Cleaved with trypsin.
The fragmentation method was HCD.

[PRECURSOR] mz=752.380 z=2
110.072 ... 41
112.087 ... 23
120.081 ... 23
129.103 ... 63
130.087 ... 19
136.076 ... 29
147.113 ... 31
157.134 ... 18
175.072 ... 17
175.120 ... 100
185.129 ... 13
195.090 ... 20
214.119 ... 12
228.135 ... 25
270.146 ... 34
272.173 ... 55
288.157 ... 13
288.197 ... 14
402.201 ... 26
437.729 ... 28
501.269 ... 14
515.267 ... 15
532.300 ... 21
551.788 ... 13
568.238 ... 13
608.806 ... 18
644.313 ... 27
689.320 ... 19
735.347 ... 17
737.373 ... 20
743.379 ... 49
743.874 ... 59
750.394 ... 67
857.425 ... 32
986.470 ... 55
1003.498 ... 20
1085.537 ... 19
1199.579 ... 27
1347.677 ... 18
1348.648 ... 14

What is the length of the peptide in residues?
Length: 13 residues.

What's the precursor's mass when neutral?
1502.745 Da, obtained as 2 × (m/z − 1.00728).

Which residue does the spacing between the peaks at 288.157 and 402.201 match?
The interval measures 114.044 and matches asparagine (N), residue mass 114.043.

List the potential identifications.
SSINVENVESNRR - 99%

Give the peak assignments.
y1 at 175.120 | precursor-NH3++ at 743.874 | y8-NH3 at 986.470 | precursor-H2O++ at 743.379 | b3-H2O at 270.146 | y7-NH3 at 857.425 | y7++ at 437.729 | y5-NH3 at 644.313 | y10-NH3 at 1199.579 | b4 at 402.201 | int(IN) at 228.135 | imm. R-NH3 at 112.087 | y4 at 532.300 | y8 at 1003.498 | y9-NH3 at 1085.537 | y10++ at 608.806 | b2 at 175.072 | y4-NH3 at 515.267 | b5 at 501.269 | b3 at 288.157 | y9++ at 551.788 | int(NV) at 214.119

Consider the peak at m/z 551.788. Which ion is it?
The peak at m/z 551.788 belongs to y9++, i.e. the last 9 residues (VENVESNRR), charge 2+.